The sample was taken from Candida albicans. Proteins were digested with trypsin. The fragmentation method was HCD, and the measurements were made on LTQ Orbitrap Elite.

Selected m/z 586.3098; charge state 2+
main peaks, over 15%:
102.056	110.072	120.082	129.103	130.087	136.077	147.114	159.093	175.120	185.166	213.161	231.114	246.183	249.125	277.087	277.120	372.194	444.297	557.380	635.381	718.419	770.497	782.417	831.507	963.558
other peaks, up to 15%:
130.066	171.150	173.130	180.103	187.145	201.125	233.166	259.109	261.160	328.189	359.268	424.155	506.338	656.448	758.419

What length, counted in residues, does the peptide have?
The peptide has 9 residues.

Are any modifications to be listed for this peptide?
Affirmative: oxidation on M4.

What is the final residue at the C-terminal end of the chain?
Residue: lysine (K).

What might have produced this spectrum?
- EFLM(ox)EFLVK 99%

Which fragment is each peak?
mz,ion
120.082,Imm-F
249.125,a2
147.114,y1
185.166,int LV-CO
129.103,y1-H2O
130.087,y1-NH3
831.507,y7-CH4SO
246.183,y2
102.056,a1
277.120,b2
782.417,y6
372.194,b3-H2O
718.419,y6-CH4SO
213.161,int LV
635.381,y5
277.087,int M(ox)E
424.155,int M(ox)EF
359.268,y3
506.338,y4
233.166,int FL-CO
259.109,b2-H2O
261.160,int FL

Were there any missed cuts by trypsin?
None present.

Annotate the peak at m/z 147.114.
m/z 147.114 is assigned as y1, that is, the last residue (K), charge 1+.

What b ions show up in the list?
b2.